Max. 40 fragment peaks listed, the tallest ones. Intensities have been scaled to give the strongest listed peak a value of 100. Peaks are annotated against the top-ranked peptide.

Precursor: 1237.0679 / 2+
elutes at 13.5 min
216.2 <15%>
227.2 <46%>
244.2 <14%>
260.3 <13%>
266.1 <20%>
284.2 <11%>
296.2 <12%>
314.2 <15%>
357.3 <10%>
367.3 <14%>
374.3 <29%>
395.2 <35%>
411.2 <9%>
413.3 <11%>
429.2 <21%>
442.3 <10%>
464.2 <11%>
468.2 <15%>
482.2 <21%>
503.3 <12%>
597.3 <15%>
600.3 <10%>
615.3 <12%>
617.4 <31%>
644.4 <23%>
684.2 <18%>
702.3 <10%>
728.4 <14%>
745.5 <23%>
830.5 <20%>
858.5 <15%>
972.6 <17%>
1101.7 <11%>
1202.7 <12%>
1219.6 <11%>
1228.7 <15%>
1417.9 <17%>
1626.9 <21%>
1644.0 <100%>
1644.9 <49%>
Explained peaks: y2 = 260.3, b3-H2O = 266.1, b3 = 284.2, y3-NH3 = 357.3, y3 = 374.3, b4-H2O = 395.2, b4 = 413.3, b5-H2O = 482.2, y4 = 503.3, b6-H2O = 597.3, b6 = 615.3, y5 = 617.4, b7-H2O = 684.2, b7 = 702.3, y6-NH3 = 728.4, y6 = 745.5, b8 = 830.5, y7 = 858.5, y8 = 972.6, y9 = 1101.7, y10 = 1202.7, y12 = 1417.9, y14-NH3 = 1626.9, y14 = 1644.0, y14 13C = 1644.9
Interpretation: EGPESDSKPESQTENLQNENLK
Estimated confidence: almost certain
Calculated mass: 2472.1252 Da | Precursor error: -1.6 ppm | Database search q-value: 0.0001 | Species: Apis mellifera | Observed mass: 2472.121 Da | Order taken from the database: E1-P3, S5-D6, P9-E10, S11-Q12, L21-K22

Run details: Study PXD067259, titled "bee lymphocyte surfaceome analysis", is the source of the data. Source species: Apis mellifera. Experimental condition: material: hemocytes; extract: cell-surface tryptic shaving peptides. Proteolytic enzyme: trypsin. Precursors were fragmented using HCD; instrument: Orbitrap Exploris 240. Expect fragment mass errors of up to 0.5 m/z.